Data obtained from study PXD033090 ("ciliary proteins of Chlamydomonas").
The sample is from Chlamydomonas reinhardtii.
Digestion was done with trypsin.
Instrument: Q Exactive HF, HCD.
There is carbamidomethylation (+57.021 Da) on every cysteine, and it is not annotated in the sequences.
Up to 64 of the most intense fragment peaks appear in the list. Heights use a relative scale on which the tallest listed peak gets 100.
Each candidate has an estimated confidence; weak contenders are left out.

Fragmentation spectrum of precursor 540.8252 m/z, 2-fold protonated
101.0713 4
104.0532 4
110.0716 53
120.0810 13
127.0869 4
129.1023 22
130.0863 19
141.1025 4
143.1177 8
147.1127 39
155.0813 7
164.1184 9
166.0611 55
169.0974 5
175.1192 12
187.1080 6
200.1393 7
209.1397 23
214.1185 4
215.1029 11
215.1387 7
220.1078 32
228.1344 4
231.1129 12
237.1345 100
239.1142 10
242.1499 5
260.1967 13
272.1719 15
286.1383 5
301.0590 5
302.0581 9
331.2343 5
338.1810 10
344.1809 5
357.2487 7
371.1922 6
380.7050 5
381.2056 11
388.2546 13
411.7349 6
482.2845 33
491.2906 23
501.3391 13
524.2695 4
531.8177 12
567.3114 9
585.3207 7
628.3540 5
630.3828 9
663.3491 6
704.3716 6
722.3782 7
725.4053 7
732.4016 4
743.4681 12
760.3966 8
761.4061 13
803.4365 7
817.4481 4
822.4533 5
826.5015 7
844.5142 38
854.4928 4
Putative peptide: VHTLELGAIK (prob. 99%)
Chemical formula: C49H85N13O14
Monoisotopic mass: 1079.6339 Da
Error: +1.8 ppm
Explained intensity: 58%
Protein: Uncharacterized protein (CHLRE_11g467950v5, A0A2K3D829)
Species: Chlamydomonas reinhardtii
Measured neutral mass: 1079.636 Da
Residues the ladder does not order: none
Marked peaks: 110.07 = imm H, 129.10 = y1-H2O, 130.09 = y1-NH3, 147.11 = y1, 209.14 = a2, 215.14 = internal TL, 237.13 = b2, 239.11 = internal HT, 242.15 = internal LGA, 260.20 = y2, 331.23 = y3, 338.18 = b3, 344.18 = internal TLE, 371.19 = internal ELGA, 388.25 = y4, 482.28 = y9-H2O²⁺, 491.29 = y9²⁺, 501.34 = y5, 531.82 = parent-H2O²⁺, 630.38 = y6, 732.40 = b7-H2O, 743.47 = y7, 803.44 = b8-H2O, 826.50 = y8-H2O, 844.51 = y8